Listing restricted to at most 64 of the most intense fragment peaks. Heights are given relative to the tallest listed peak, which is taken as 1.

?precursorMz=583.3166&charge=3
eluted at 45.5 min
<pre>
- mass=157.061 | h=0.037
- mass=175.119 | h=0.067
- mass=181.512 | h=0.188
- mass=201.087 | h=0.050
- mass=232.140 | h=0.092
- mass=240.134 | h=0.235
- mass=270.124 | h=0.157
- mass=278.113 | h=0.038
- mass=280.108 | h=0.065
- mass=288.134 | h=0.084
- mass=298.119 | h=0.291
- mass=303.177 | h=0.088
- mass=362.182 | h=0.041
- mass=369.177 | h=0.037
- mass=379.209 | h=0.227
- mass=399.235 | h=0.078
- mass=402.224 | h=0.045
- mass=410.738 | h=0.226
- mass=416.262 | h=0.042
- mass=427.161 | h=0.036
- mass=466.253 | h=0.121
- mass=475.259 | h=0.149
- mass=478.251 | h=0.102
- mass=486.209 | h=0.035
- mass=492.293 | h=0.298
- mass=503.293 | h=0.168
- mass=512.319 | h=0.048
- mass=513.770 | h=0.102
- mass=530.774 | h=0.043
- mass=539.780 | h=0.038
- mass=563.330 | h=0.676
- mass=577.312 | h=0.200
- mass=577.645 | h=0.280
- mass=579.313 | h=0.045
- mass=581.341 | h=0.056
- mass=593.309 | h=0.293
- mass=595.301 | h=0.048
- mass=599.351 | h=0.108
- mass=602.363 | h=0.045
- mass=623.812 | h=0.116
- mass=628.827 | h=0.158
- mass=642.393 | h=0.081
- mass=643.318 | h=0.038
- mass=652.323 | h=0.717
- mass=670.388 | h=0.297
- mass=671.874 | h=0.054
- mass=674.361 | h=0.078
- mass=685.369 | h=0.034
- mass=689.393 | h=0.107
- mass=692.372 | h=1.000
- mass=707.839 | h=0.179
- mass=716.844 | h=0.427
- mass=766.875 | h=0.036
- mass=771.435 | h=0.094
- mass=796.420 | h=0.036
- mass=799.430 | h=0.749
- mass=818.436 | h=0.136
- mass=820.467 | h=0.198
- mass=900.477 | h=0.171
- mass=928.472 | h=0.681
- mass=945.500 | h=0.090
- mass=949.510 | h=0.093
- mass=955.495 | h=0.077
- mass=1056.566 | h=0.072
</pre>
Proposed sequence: RLELSAEEKEALFGR
Posterior probability: 99%
Backbone bonds with an ion: 13 of 14
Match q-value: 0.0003
Protein: Protein kinase domain-containing protein (CHLRE_15g640750v5, A0A2K3CWE4)
Observed mass: 1746.928 Da
Residues the ladder does not order: L2-E3
Annotation: y1 at 175.12, AE internal at 201.09, y2 at 232.14, y3-NH3 at 362.18, y3 at 379.21, b3 at 399.24, y7-NH3²⁺ at 402.22, y7²⁺ at 410.74, y8-H2O²⁺ at 466.25, y8²⁺ at 475.26, y4 at 492.29, b4 at 512.32, y9-H2O²⁺ at 530.77, y9²⁺ at 539.78, y5 at 563.33, prec-H2O³⁺ at 577.31, prec-NH3³⁺ at 577.65, b5-H2O at 581.34, b10²⁺ at 593.31, b5 at 599.35, b11²⁺ at 628.83, a6 at 642.39, b6 at 670.39, y6-H2O at 674.36, b12²⁺ at 685.37, y6 at 692.37, a7 at 771.44, y14²⁺ at 796.42, b7 at 799.43, y7 at 820.47, a8 at 900.48, b8 at 928.47, y8 at 949.51, b9 at 1056.57

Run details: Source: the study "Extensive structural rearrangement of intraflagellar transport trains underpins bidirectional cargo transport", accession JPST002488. Sample source (organism): Chlamydomonas reinhardtii. Digestion enzyme: trypsin. The instrument used was Orbitrap Eclipse.